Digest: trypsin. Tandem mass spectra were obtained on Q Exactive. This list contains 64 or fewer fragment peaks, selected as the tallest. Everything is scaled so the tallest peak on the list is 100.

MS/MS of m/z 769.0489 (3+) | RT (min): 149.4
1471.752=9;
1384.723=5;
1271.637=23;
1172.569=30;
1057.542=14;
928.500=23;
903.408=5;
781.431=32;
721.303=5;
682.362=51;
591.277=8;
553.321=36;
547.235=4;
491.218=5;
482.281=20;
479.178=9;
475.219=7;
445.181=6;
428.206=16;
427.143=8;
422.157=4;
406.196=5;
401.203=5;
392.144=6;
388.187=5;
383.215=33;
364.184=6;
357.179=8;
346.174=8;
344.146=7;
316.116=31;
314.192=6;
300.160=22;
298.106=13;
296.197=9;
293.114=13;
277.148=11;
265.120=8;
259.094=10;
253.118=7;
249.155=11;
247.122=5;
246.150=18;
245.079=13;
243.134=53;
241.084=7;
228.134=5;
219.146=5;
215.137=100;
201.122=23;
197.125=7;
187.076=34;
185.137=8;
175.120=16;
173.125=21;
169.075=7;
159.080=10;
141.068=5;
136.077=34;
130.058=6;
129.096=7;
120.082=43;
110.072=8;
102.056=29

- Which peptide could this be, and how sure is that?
  LEGEEYLSIVDEFVEAVHAR
How sure: almost certain
Also possible: nothing close

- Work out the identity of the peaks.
  175.120 -> y1 | 383.215 -> y3 | 482.281 -> y4 | 553.321 -> y5 | 682.362 -> y6 | 781.431 -> y7 | 928.500 -> y8 | 1057.542 -> y9 | 1172.569 -> y10 | 1271.637 -> y11 | 1384.723 -> y12 | 1471.752 -> y13 | 243.134 -> b2 | 721.303 -> b6 | 903.408 -> b8-H2O | 215.137 -> a2 | 201.122 -> int(LS) | 241.084 -> int(EE-H2O) | 245.079 -> int(DE) | 259.094 -> int(EE) | 265.120 -> int(EY-CO) | 293.114 -> int(EY) | 298.106 -> int(EGE-H2O) | 316.116 -> int(EGE) | 344.146 -> int(VDE) | 346.174 -> int(YLS-H2O) | 364.184 -> int(YLS) | 388.187 -> int(EYL-H2O) | 392.144 -> int(DEF) | 406.196 -> int(EYL) | 422.157 -> int(EEY) | 479.178 -> int(GEEY) | 102.056 -> Imm-E | 110.072 -> Imm-H | 120.082 -> Imm-F | 136.077 -> Imm-Y

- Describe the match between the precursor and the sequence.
  The error is -1.1 ppm relative to the theoretical m/z of 769.0497.